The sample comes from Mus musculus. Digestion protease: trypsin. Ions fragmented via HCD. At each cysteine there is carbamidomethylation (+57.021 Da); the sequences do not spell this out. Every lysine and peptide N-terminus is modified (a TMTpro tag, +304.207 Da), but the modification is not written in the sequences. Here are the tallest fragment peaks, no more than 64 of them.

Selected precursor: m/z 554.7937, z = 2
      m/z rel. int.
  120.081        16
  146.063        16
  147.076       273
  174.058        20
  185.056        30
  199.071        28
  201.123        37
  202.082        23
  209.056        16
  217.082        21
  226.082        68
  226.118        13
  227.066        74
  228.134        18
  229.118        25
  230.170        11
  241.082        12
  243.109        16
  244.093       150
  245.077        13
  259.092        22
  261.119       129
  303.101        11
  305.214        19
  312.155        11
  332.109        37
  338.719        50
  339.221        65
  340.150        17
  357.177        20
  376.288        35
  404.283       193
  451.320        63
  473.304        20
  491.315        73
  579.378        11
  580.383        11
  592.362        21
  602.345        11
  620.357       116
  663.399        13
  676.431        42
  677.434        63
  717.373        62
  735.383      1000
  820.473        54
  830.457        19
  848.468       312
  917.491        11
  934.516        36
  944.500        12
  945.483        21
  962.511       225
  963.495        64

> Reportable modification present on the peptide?
Modifications to report: none.

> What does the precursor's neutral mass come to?
The m/z less the proton mass (1.00728), all multiplied by 2, is 1107.573 Da.

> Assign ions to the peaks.
ion	m/z
y1 +Q	147.076
y2 +N	261.119
b1 +V	404.283
b2 +S	491.315
b3 +E	620.357
b4 +D	735.383
b5 +L	848.468
b6 +N	962.511
y2-H2O	243.109
y2-NH3	244.093
y3-NH3	357.177
b2-H2O	473.304
b3-H2O	602.345
b4-H2O	717.373
b5-H2O	830.457
b6-H2O	944.500
b6-NH3	945.483
a1	376.288
a3	592.362
a5	820.473
a6	934.516
internal SE-H2O	199.071
internal DL-CO	201.123
internal SE	217.082
internal ED-H2O	227.066
internal LN	228.134
internal DL	229.118
internal ED	245.077
internal SED	332.109
intact tag	305.214

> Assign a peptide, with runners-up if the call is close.
VSEDLNQ
Assignment confidence: 0.99

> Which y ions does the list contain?
y1 and y2.

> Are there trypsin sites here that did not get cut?
None.